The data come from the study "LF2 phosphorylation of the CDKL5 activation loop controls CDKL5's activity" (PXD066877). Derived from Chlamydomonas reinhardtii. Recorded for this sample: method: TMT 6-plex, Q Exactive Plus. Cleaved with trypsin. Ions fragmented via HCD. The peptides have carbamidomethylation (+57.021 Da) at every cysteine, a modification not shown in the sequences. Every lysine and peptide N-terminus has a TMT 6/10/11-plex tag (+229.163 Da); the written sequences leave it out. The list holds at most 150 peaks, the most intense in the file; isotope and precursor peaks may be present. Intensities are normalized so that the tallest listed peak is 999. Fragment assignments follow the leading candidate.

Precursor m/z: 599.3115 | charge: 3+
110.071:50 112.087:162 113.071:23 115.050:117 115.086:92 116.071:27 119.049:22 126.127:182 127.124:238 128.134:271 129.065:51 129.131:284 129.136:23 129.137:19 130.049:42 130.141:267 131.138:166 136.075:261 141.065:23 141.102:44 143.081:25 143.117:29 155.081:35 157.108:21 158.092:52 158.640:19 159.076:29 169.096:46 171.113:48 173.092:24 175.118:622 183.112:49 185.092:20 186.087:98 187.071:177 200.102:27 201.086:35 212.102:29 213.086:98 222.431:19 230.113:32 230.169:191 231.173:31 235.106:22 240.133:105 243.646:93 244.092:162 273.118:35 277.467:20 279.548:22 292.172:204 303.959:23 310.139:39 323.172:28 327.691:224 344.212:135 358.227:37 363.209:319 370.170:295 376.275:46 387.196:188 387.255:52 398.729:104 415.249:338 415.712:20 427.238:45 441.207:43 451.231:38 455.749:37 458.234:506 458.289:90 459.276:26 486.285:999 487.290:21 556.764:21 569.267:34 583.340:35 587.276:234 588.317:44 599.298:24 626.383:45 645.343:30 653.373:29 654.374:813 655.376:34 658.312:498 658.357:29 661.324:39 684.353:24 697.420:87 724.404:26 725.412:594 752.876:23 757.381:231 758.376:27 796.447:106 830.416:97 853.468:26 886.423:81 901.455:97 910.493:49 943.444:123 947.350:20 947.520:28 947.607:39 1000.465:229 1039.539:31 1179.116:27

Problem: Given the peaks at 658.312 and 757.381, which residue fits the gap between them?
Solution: Subtraction gives 99.069, which matches the residue mass of valine (V) (99.068).

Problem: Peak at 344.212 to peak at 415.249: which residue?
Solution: The gap equals 71.037 and corresponds to alanine (A), which has a residue mass of 71.037.

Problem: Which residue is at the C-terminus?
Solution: R, arginine.

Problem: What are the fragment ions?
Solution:
imm R-17	112.087
internal-GG	115.050
internal-AA-28	115.086
tag reporter	126.127
tag reporter	127.124
tag reporter	128.134
internal-AG	129.065
tag reporter	129.131
tag reporter	129.136
tag reporter	129.137
tag reporter	130.141
tag reporter	131.138
internal-AP-28	141.102
internal-AA	143.081
internal-VA-28	143.117
y1-18	157.108
y1-17	158.092
internal-GE-28	159.076
internal-AP	169.096
internal-VA	171.113
internal-AE-28	173.092
y1	175.118
internal-PD-28	185.092
internal-AGG	186.087
internal-GE	187.071
internal-AAG	200.102
internal-AE	201.086
internal-PD	213.086
whole tag	230.169
whole tag isotope	231.173
internal-AAP	240.133
internal-GGE	244.092
y2-17	273.118
b1	344.212
y3-17	370.170
y3	387.196
a2	387.255
b2	415.249
y4-17	441.207
y4	458.234
a3	458.289
b3	486.285
b3 isotope	487.290
y5-18	569.267
b4	583.340
y5	587.276
a5	626.383
b5	654.374
b5 isotope	655.376
y6	658.312
a6	697.420
b6	725.412
y7	757.381
b7	796.447
b8	853.468
y8	886.423
b9	910.493
y9	943.444
y10	1000.465
b10	1039.539

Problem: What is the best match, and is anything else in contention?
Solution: NAAPAAAGGEVAEAPDR, probability 0.99

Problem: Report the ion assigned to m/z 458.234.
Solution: Identity of m/z 458.234: y4 - the last 4 residues (APDR), charge 1+.